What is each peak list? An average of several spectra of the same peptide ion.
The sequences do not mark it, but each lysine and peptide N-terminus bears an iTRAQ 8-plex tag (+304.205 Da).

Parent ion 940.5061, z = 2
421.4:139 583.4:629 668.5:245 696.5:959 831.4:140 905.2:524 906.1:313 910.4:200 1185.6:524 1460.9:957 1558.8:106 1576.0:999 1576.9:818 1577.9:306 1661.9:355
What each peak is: 696.5 [b3], 1460.9 [y9], 583.4 [b2], 668.5 [a3]
Candidate peptides:
1. DYIDPSFTWK: fairly confident, 90%
Modifications: only the fixed ones
Matched intensity: 39%

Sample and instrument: Taxonomy: Arabidopsis thaliana. Fragmented by CID. Fragment tolerance: 0.5 m/z.